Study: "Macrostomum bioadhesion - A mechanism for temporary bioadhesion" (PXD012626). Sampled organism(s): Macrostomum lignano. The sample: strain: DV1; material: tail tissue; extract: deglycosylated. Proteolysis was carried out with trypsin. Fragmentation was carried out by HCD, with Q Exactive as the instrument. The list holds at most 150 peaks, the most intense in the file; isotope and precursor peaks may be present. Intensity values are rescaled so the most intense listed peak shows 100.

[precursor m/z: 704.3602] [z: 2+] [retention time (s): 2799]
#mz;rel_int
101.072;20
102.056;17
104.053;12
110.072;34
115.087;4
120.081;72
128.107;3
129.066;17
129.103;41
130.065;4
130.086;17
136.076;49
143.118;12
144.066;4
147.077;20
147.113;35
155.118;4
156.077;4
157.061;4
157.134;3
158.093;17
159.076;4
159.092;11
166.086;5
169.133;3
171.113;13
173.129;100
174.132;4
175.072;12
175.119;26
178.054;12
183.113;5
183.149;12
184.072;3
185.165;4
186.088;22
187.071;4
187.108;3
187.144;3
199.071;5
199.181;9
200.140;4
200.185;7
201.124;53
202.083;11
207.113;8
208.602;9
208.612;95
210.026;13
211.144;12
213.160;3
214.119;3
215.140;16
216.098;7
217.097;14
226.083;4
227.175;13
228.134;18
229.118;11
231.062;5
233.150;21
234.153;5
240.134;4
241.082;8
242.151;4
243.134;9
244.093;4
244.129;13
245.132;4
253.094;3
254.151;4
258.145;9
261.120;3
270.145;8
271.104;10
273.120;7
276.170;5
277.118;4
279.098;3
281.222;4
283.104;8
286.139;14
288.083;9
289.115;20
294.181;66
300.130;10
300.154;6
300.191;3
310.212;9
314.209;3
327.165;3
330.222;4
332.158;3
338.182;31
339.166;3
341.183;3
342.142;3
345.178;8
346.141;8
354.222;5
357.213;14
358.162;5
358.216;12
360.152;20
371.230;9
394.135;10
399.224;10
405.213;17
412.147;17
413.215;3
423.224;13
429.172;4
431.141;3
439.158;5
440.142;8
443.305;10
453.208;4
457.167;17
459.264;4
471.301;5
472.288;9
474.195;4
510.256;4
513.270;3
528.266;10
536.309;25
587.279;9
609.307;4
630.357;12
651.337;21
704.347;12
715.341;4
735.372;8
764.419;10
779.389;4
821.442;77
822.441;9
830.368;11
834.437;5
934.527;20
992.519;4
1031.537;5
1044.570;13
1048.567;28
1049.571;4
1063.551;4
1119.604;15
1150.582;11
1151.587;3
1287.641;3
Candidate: SSNANLGLDLEFK
Assignment confidence: confident
Precursor mass error: +1.2 ppm | Share of listed intensity explained: 36% | Bond coverage: 11 of 12 | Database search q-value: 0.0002 | From protein: Uncharacterized protein (BOX15_Mlig009193g1, A0A267G065) | Taxon: Macrostomum lignano | Measured neutral mass: 1406.706 Da | Stretches of unproven order: none
Peak labels:
m/z 821.442: y7+
m/z 120.081: F immonium
m/z 294.181: y2+
m/z 129.103: y1-H2O+
m/z 147.113: y1+
m/z 1048.567: y9+
m/z 536.309: y4+
m/z 651.337: y5+
m/z 934.527: y8+
m/z 289.115: b3+
m/z 147.077: a2+
m/z 360.152: b4+
m/z 102.056: E immonium
m/z 130.086: y1-NH3+
m/z 457.167: b5-NH3+
m/z 405.213: y3-H2O+
m/z 1119.604: y10+
m/z 286.139: internal GLD
m/z 423.224: y3+
m/z 175.072: b2+
m/z 399.224: internal LGLD
m/z 271.104: b3-H2O+
m/z 300.130: internal NAN
m/z 764.419: y6+
m/z 822.441: y7+ 13C
m/z 587.279: b6+
m/z 273.120: internal SNA
m/z 276.170: y2-H2O+
m/z 358.162: internal DLE
m/z 1031.537: y9-NH3+
m/z 1049.571: y9+ 13C
m/z 474.195: b5+
m/z 157.061: b2-H2O+
m/z 261.120: a3+
m/z 342.142: b4-H2O+
m/z 332.158: a4+
m/z 413.215: internal NANL